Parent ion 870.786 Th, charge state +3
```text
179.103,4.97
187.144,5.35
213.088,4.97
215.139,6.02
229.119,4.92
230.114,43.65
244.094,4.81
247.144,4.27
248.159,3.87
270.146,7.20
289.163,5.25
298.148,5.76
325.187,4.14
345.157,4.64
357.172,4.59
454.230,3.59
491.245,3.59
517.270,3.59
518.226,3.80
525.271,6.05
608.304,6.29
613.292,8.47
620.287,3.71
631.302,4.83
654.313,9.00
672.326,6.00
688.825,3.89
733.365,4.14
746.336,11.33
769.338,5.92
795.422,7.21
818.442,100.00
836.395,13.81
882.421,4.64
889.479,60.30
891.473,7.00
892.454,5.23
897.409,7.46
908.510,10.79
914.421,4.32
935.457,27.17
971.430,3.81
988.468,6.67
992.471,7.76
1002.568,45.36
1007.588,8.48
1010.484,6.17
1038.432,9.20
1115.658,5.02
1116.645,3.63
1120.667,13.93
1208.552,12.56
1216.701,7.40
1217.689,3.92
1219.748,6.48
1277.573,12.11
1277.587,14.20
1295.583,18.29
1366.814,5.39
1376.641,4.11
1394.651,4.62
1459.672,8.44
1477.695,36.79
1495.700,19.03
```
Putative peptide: DAGLNDHLVGSESVTLLAPLNEAFK
Estimated confidence: confident, 99%
Runners-up: -
Elemental formula: C115H184N30O39
Matched intensity: 59%
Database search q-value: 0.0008
Source protein: Transforming growth factor-beta-induced protein ig-h3 (tgfbi, Q7T1R2)
Location: 390-414
Organism: Danio rerio
Measured neutral mass: 2609.336 Da
Residues the ladder does not order: D1-G3, N5-L8, S11-E12, P19-L20, N21-K25
Labelled peaks: y(7)+ at 818.442 | y(8)+ at 889.479 | y(9)+ at 1002.568 | b(15)-H2O+ at 1477.695 | b(9)+ at 935.457 | b(15)+ at 1495.700 | b(13)+ at 1295.583 | b(8)+ at 836.395 | b(12)+ at 1208.552 | b(13)-H2O+ at 1277.573 | b(10)+ at 992.471 | y(11)+ at 1216.701 | y(5)+ at 608.304 | internal PLNEA at 525.271 | internal TL at 215.139 | internal TL-CO at 187.144 | y(10)+ at 1115.658 | b(3)+ at 244.094 | b(14)+ at 1394.651 | b(4)+ at 357.172 | internal PLN at 325.187 | b(14)-H2O+ at 1376.641 | b(14)-H2O++ at 688.825 | internal PLNE at 454.230

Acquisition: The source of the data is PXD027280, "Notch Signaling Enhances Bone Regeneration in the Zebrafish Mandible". Source species: Danio rerio. Sample conditions: material: regenerating mandible tissue. Protease: trypsin. Source instrument: Q Exactive HF. Note that fragments of known charge are reported as if singly charged.